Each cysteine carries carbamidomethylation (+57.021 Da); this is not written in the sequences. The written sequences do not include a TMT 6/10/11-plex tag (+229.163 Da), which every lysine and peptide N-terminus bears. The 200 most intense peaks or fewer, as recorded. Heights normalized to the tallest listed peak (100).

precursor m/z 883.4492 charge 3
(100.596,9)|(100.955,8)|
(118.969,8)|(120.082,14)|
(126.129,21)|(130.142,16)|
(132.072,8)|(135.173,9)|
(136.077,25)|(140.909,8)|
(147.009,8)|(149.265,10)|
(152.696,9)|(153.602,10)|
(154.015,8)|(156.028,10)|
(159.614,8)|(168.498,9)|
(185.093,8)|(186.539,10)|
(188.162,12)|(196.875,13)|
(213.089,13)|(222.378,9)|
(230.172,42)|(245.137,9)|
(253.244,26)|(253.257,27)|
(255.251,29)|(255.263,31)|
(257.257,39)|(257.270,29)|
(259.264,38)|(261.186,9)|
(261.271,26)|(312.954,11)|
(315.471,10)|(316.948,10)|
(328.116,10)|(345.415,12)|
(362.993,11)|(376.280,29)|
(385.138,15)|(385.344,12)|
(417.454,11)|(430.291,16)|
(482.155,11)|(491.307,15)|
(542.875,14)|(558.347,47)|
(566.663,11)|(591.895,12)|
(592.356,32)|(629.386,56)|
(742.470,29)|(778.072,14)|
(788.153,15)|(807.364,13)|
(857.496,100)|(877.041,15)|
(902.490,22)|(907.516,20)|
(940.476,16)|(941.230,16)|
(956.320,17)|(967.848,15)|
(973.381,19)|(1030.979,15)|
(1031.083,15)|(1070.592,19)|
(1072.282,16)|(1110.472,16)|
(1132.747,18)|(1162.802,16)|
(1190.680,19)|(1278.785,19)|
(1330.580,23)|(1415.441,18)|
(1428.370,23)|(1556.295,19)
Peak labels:
  376.280 y1
  491.307 y2
  592.356 y3
  902.490 y5
  430.291 b2
  558.347 b3
  629.386 b4
  742.470 b5
  857.496 b6
  328.116 internal DPD
  385.138 internal DPDG
  120.082 F immonium
  136.077 Y immonium
  230.172 tag ion
  126.129 reporter ion
  130.142 reporter ion
Peptide call: TVQAIDPDGDNVEYYFTDK
Confidence: probable, 90%
PTMs: only the fixed ones; Formula: C113[13C]8H180N24[15N]2O40; Calculated mass: 2647.3059 Da; Precursor mass error: +7.5 ppm; Share of listed intensity explained: 34%; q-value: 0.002; Protein match: Uncharacterized protein (MGAL_10B092203B, A0A8B6FEC8); Location: 84-102

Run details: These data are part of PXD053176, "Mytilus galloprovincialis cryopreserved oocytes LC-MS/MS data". The sample was sourced from Mytilus galloprovincialis. The sample: material: oocytes; multiplexed conditions: seawater control, DMSO 1.5 M, ethylene glycol 1.5 M, each cryoprotectant with flash freezing or monitored slow freezing; fraction: 3. Protein digestion was performed with trypsin. Instrument = LTQ Orbitrap Elite.